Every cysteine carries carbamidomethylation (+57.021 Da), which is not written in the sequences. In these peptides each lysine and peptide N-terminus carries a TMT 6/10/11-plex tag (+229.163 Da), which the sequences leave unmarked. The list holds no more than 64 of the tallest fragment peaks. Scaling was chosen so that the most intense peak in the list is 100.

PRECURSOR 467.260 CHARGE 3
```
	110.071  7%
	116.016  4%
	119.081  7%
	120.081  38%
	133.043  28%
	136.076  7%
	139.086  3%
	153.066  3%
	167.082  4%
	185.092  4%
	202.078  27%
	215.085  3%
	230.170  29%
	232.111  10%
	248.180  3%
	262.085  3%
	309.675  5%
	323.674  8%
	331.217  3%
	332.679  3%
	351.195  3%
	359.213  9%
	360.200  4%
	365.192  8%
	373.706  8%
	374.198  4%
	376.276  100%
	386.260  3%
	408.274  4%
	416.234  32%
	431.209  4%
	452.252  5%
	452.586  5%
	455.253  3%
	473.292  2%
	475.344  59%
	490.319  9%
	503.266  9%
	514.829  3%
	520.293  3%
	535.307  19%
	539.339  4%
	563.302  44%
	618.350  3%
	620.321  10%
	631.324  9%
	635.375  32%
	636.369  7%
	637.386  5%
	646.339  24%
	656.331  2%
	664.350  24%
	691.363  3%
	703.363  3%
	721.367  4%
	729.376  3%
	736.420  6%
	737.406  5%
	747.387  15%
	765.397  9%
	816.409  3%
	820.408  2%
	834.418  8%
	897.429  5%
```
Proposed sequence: EGFTTCVK (prob. 0.99)
Modified residues: only the fixed ones
Backbone bonds with an ion: 7 of 7
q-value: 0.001
Order not shown by the fragments: none
Peak assignments:
- imm. F, 120.081
- imm. C(cam), 133.043
- cleaved tag, 230.170
- TC internal, 262.085
- y3-NH3++, 309.675
- a1, 331.217
- b1, 359.213
- y4-NH3++, 360.200
- y1, 376.276
- b2, 416.234
- y2, 475.344
- a3, 535.307
- b3, 563.302
- y3-NH3, 618.350
- y3, 635.375
- b4-H2O, 646.339
- b4, 664.350
- y4, 736.420
- a5, 737.406
- b5-H2O, 747.387
- b5, 765.397

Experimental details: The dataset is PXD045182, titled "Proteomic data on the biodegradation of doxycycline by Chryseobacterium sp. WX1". The sample was sourced from Chryseobacterium sp. P567. The sample: strain: WX1; material: cells; time: 24 h; medium: doxycycline degradation medium. Proteins were cut into peptides with trypsin. Peptides were fragmented with HCD and the spectra were recorded on Orbitrap Exploris 480.